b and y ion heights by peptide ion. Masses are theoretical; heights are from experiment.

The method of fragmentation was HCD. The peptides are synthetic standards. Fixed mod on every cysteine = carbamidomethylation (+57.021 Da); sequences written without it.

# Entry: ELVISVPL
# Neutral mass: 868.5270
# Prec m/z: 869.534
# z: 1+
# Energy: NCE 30
│ Ion m/z │ rel_int │ Ion │
│ 229.155 │ 0.47 │ y2 │
│ 243.134 │ 0.57 │ b2 │
│ 328.223 │ 0.07 │ y3 │
│ 342.202 │ 1.00 │ b3 │
│ 455.286 │ 0.15 │ b4 │
│ 542.318 │ 0.18 │ b5 │
│ 641.387 │ 0.04 │ b6 │
$$$$

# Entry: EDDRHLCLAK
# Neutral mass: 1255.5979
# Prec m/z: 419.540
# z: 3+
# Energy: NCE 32
│ Ion m/z │ rel_int │ Ion │
│ 147.113 │ 0.92 │ y1 │
│ 218.150 │ 0.58 │ y2 │
│ 245.077 │ 0.11 │ b2 │
│ 302.678 │ 0.05 │ y5++ │
│ 327.136 │ 0.21 │ b5++ │
│ 331.234 │ 0.24 │ y3 │
│ 371.207 │ 0.05 │ y6++ │
│ 383.678 │ 0.27 │ b6++ │
│ 449.258 │ 0.12 │ y7++ │
│ 463.693 │ 1.00 │ b7++ │
│ 491.265 │ 0.56 │ y4 │
│ 506.771 │ 0.18 │ y8++ │
│ 516.205 │ 0.26 │ b4 │
│ 520.235 │ 0.12 │ b8++ │
│ 555.753 │ 0.15 │ b9++ │
│ 564.285 │ 0.24 │ y9++ │
│ 604.349 │ 0.24 │ y5 │
│ 653.264 │ 0.53 │ b5 │
│ 741.408 │ 0.05 │ y6 │
│ 766.348 │ 0.24 │ b6 │
│ 926.378 │ 0.09 │ b7 │
$$$$

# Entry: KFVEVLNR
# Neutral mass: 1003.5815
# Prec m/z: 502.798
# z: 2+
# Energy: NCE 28
│ Ion m/z │ rel_int │ Ion │
│ 175.119 │ 0.09 │ y1 │
│ 276.171 │ 0.15 │ b2 │
│ 289.162 │ 0.05 │ y2 │
│ 375.239 │ 0.09 │ b3 │
│ 402.246 │ 0.13 │ y3 │
│ 438.751 │ 0.01 │ y7++ │
│ 501.314 │ 0.25 │ y4 │
│ 504.282 │ 0.03 │ b4 │
│ 630.357 │ 0.50 │ y5 │
│ 716.434 │ 0.02 │ b6 │
│ 729.425 │ 1.00 │ y6 │
│ 876.494 │ 0.89 │ y7 │
$$$$

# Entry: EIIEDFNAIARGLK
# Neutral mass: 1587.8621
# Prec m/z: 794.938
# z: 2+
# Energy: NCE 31
│ Ion m/z │ rel_int │ Ion │
│ 147.113 │ 0.15 │ y1 │
│ 243.134 │ 1.00 │ b2 │
│ 260.197 │ 0.03 │ y2 │
│ 317.218 │ 0.10 │ y3 │
│ 356.218 │ 0.19 │ b3 │
│ 473.319 │ 0.12 │ y4 │
│ 485.261 │ 0.06 │ b4 │
│ 495.298 │ 0.12 │ y9++ │
│ 544.357 │ 0.29 │ y5 │
│ 552.812 │ 0.14 │ y10++ │
│ 600.288 │ 0.11 │ b5 │
│ 617.333 │ 0.27 │ y11++ │
│ 657.441 │ 0.23 │ y6 │
│ 665.344 │ 0.07 │ b12++ │
│ 673.875 │ 0.87 │ y12++ │
│ 728.478 │ 0.22 │ y7 │
│ 730.417 │ 0.12 │ y13++ │
│ 747.356 │ 0.02 │ b6 │
│ 842.521 │ 0.33 │ y8 │
│ 932.436 │ 0.05 │ b8 │
│ 989.589 │ 0.35 │ y9 │
│ 1104.616 │ 0.40 │ y10 │
│ 1233.659 │ 0.50 │ y11 │
│ 1272.658 │ 0.04 │ b11 │
│ 1329.680 │ 0.05 │ b12 │
│ 1346.743 │ 0.26 │ y12 │
│ 1442.764 │ 0.06 │ b13 │
$$$$